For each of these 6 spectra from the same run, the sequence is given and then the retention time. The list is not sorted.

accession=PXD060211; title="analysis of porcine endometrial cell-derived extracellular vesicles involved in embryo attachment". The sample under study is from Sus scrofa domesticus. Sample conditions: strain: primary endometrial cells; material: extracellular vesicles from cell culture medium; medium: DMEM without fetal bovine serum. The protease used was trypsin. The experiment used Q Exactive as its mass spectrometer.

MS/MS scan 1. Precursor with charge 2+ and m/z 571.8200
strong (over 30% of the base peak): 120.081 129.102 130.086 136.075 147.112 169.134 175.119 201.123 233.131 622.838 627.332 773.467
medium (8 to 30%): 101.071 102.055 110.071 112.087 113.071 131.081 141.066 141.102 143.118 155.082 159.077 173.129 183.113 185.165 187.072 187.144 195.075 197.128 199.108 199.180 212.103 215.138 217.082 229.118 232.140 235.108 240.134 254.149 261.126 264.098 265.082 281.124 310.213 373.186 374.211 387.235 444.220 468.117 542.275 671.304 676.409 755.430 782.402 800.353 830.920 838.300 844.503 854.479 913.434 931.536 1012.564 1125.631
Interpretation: NPSAPFQIIR (confidence 0.99)
Fragment matches: 101.071 (Q immonium), 112.087 (R-NH3 immonium), 120.081 (F immonium), 175.119 (y1), 195.075 (b2-NH3), 212.103 (b2), 281.124 (b3-H2O), 373.186 (internal PFQ), 387.235 (y6^2), 676.409 (y5), 773.467 (y6), 844.503 (y7), 931.536 (y8)
RT (min): 57.9

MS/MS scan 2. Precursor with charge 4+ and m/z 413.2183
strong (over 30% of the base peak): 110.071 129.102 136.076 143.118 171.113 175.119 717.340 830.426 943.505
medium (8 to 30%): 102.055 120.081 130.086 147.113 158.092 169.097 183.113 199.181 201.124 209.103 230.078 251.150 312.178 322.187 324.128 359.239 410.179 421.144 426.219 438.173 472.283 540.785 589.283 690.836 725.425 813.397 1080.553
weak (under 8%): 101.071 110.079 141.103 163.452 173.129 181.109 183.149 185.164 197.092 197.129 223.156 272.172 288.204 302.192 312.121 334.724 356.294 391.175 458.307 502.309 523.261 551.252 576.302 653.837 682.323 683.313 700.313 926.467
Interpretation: VAVNDAHLLQYNHR (confidence 0.99)
Fragment matches: 101.071 (Q immonium), 110.071 (H immonium), 136.076 (Y immonium), 143.118 (a2), 158.092 (y1-NH3), 171.113 (b2), 175.119 (y1), 181.109 (internal AH-CO), 209.103 (internal AH), 223.156 (internal HL-CO), 230.078 (internal ND), 251.150 (internal HL), 312.178 (y2), 322.187 (internal AHL), 324.128 (internal DAH), 426.219 (y3), 438.173 (internal NDAH), 540.785 (y8^2), 576.302 (y9^2), 589.283 (y4), 682.323 (y11-NH3^2), 690.836 (y11^2), 700.313 (y5-NH3), 717.340 (y5), 813.397 (y6-NH3), 830.426 (y6), 926.467 (y7-NH3), 943.505 (y7), 1080.553 (y8)
RT (min): 43.1

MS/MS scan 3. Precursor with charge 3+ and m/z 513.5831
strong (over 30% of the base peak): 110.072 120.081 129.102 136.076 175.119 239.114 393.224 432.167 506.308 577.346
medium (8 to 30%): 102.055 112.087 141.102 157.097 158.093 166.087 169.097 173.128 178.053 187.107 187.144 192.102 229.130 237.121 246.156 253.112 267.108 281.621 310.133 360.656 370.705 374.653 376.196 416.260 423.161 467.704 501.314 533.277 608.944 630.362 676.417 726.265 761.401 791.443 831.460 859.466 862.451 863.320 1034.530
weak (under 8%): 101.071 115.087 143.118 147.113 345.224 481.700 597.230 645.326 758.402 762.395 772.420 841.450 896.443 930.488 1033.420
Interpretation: HETHGGEDVAIFAR (confidence 0.99)
Fragment matches: 102.055 (E immonium), 110.072 (H immonium), 112.087 (R-NH3 immonium), 120.081 (F immonium), 158.093 (y1-NH3), 175.119 (y1), 229.130 (y2-NH3), 239.114 (a2), 246.156 (y2), 253.112 (b4^2), 267.108 (b2), 281.621 (b5^2), 310.133 (b6^2), 374.653 (b7^2), 376.196 (y3-NH3), 393.224 (y3), 423.161 (b8-H2O^2), 432.167 (b8^2), 481.700 (b9^2), 506.308 (y4), 577.346 (y5), 676.417 (y6), 791.443 (y7), 863.320 (b8), 1033.420 (b10), 1034.530 (y10)
RT (min): 47.1

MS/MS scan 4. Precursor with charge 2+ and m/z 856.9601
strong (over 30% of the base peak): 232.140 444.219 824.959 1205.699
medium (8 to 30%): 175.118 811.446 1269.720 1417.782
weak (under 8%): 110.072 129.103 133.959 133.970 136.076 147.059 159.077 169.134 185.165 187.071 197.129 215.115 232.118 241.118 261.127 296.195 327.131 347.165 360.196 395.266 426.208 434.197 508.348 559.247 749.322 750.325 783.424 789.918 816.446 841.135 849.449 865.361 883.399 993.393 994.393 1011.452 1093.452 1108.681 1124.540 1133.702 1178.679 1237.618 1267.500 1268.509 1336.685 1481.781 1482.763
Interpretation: M[Oxidation]LVVLLQANRDPDGR (confidence 0.99)
Fragment matches: 175.118 (y1), 197.129 (b2-CH4SO), 215.115 (y2-NH3), 232.140 (y2), 261.127 (b2), 296.195 (b3-CH4SO), 347.165 (y3), 360.196 (b3), 395.266 (b4-CH4SO), 426.208 (y4-H2O), 444.219 (y4), 508.348 (b5-CH4SO), 559.247 (y5), 824.959 (parent-CH4SO^2), 883.399 (y8-NH3), 1011.452 (y9-NH3), 1124.540 (y10-NH3), 1205.699 (b11-CH4SO), 1237.618 (y11-NH3), 1336.685 (y12-NH3), 1417.782 (b13-CH4SO), 1481.781 (b13)
RT (min): 53.9

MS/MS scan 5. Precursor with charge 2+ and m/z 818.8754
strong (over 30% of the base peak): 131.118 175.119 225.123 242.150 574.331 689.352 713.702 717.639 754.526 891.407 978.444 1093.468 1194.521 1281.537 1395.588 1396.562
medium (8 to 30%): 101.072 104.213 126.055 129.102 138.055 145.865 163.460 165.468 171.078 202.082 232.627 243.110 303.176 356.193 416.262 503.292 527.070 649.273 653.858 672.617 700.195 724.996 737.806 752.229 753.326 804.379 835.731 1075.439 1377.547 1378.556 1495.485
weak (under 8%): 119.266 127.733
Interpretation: IQNSTDSSDDASLQR (confidence 0.99)
Fragment matches: 101.072 (Q immonium), 175.119 (y1), 202.082 (internal NS), 225.123 (b2-NH3), 242.150 (b2), 243.110 (internal QN), 303.176 (y2), 356.193 (b3), 416.262 (y3), 503.292 (y4), 574.331 (y5), 689.352 (y6), 753.326 (y14-H2O^2), 804.379 (y7), 891.407 (y8), 978.444 (y9), 1093.468 (y10), 1194.521 (y11), 1281.537 (y12), 1378.556 (y13-NH3), 1395.588 (y13)
RT (min): 24.2

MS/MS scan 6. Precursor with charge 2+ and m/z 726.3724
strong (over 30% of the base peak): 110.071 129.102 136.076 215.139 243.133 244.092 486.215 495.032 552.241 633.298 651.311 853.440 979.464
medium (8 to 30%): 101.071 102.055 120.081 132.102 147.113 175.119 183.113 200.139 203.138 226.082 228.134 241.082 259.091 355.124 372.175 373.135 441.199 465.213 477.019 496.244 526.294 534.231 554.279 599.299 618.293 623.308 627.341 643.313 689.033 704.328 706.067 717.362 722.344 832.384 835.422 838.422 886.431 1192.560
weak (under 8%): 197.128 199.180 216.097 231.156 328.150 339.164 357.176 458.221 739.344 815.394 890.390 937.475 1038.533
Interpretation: LEENLPETHSVAL (confidence 0.99)
Fragment matches: 102.055 (E immonium), 110.071 (H immonium), 132.102 (y1), 203.138 (y2), 215.139 (a2), 243.133 (b2), 328.150 (internal PET), 339.164 (internal ENL-H2O), 355.124 (internal EEN-H2O), 357.176 (internal ENL), 372.175 (b3), 373.135 (internal EEN), 458.221 (a4), 486.215 (b4), 526.294 (y5), 552.241 (internal PETHS), 599.299 (b5), 627.341 (y6), 651.311 (internal PETHSV), 717.362 (parent-H2O^2), 835.422 (y8-H2O), 853.440 (y8), 1192.560 (y11-NH3)
RT (min): 56.8